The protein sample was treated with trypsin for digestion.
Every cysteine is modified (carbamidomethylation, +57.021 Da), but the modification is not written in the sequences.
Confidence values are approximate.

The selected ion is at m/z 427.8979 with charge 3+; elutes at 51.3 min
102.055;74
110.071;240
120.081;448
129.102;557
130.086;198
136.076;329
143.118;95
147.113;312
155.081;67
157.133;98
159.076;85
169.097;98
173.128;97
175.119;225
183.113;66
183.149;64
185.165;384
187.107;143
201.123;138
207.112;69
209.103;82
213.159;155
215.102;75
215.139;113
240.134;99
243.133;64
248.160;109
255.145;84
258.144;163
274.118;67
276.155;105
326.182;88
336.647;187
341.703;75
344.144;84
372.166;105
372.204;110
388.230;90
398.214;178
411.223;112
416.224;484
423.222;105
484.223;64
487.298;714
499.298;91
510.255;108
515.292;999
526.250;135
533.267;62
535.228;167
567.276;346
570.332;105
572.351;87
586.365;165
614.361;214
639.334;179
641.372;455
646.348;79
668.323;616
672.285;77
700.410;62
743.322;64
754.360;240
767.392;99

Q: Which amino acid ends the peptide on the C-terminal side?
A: K, that is, lysine.

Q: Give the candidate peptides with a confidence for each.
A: {"RATSVVTGSFEK": "secure, 99%"}

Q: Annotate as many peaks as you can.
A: {"imm E": 102.055, "imm F": 120.081, "y1-H2O": 129.102, "y1-NH3": 130.086, "y1": 147.113, "y2-H2O": 258.144, "y2": 276.155, "a4": 388.230, "b4-H2O": 398.214, "b4": 416.224, "y3": 423.222, "a5": 487.298, "y4": 510.255, "b5": 515.292, "y5": 567.276, "a6": 586.365, "b6": 614.361, "y6": 668.323, "y7": 767.392}